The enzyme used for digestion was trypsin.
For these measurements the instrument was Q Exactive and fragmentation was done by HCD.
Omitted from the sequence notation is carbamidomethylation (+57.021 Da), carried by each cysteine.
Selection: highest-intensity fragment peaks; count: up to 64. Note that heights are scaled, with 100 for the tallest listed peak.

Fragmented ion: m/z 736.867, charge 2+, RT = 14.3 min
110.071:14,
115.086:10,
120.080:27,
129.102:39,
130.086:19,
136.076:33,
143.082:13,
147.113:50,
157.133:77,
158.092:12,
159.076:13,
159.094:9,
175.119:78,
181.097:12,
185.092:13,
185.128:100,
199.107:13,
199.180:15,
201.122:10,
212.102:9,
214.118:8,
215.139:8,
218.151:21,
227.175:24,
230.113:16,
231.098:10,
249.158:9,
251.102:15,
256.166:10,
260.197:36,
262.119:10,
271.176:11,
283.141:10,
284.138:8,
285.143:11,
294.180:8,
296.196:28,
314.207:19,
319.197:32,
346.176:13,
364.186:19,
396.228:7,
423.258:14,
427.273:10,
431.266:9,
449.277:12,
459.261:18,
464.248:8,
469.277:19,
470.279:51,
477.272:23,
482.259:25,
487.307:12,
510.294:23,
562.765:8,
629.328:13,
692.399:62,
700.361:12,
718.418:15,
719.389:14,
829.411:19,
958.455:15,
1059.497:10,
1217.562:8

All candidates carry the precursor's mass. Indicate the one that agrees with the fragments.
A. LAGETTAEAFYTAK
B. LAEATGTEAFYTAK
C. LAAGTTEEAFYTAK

Choose C, LAAGTTEEAFYTAK.

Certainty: 99%
Fragment assignments:
120.08,F immonium
129.10,y1-18
130.09,y1-17
136.08,Y immonium
147.11,y1
157.13,a2
185.13,b2
201.12,y2-17
212.10,int(AGT-18)
218.15,y2
230.11,int(AGT)
256.17,b3
319.20,y3
396.23,b5-18
464.25,y4-18
482.26,y4
629.33,y5
700.36,y6
829.41,y7
958.46,y8
1059.50,y9
1217.56,y11